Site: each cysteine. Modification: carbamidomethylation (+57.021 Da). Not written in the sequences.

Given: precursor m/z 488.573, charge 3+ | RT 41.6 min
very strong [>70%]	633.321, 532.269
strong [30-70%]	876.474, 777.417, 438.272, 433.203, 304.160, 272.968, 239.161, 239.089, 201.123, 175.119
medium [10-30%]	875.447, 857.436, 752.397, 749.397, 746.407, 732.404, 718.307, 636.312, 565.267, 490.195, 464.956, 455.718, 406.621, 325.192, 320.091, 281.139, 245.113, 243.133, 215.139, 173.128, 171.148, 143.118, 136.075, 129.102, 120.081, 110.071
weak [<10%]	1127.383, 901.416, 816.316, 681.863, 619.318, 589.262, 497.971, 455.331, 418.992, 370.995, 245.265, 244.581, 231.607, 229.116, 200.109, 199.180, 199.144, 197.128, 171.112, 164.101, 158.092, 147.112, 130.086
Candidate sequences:
* VAGM(ox)DVELTVEER (99%)
Mods: oxidation on M4
Chemical formula: C60H102N16O24S
Calculated monoisotopic mass: 1462.6974 Da
Backbone bonds with an ion: 9 of 12
Protein match: 14-3-3 protein epsilon (YWHAE, P62258)
Residues: 30-42
Neutral mass: 1462.697 Da
Residues whose order the peaks leave open: V1-A2, G3-D5
Peak annotations:
* 175.119 = y1
* 304.160 = y2
* 433.203 = y3
* 532.269 = y4
* 633.321 = y5
* 746.407 = y6
* 875.447 = y7
* 171.112 = b2
* 490.195 = b5
* 589.262 = b6
* 718.307 = b7
* 158.092 = y1-NH3
* 857.436 = y7-H2O
* 143.118 = a2
* 320.091 = int. GM(ox)D

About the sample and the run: This one is from Homo sapiens. Peptides were generated by digestion with trypsin. MS/MS fragmentation: HCD.